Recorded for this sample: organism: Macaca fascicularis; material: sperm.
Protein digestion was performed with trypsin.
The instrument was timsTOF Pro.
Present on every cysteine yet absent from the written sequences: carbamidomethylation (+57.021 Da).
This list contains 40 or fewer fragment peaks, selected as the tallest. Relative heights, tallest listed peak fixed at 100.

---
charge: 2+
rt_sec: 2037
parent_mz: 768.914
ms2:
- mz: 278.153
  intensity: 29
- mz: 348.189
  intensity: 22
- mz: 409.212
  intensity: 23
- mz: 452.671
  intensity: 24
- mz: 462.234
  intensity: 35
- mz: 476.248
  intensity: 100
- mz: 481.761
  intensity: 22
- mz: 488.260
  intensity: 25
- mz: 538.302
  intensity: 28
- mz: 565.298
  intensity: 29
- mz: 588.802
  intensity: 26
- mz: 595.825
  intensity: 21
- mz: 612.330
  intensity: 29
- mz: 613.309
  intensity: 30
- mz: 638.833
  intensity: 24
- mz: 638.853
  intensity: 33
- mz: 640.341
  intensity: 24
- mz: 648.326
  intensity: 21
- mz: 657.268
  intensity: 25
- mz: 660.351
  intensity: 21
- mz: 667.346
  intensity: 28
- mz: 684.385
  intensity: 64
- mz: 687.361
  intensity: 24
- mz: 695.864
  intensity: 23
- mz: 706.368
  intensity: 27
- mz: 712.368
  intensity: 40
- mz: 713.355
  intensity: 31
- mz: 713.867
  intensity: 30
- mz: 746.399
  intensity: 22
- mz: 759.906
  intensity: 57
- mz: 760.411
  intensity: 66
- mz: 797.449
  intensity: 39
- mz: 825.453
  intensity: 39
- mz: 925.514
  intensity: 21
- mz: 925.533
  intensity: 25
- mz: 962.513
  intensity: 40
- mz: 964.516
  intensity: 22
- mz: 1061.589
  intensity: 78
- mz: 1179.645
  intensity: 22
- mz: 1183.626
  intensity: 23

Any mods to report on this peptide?
Negative.

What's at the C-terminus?
K (lysine).

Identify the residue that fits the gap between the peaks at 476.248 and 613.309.
For a gap of 137.061, the match is histidine (H), with residue mass 137.059.

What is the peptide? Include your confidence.
#1 IFSNLHIVHPTMK	99%

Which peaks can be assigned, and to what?
278.15 [y2], 348.19 [b3], 462.23 [b4], 476.25 [y4], 481.76 [y8^2+], 538.30 [y9^2+], 613.31 [y5], 638.85 [y11^2+], 687.36 [b12-NH3^2+], 695.86 [b12^2+], 712.37 [b6], 759.91 [parent-H2O^2+], 760.41 [parent-NH3^2+], 825.45 [b7], 962.51 [y8], 1061.59 [b9]

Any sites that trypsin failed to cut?
None.

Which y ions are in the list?
y2, y4, y5, y8, y9 and y11.

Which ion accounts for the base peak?
Identity of m/z 476.248: y4 - the last 4 residues (PTMK), charge 1+.

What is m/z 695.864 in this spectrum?
m/z 695.864 = b12^2+; the first 12 residues (IFSNLHIVHPTM), charge 2+.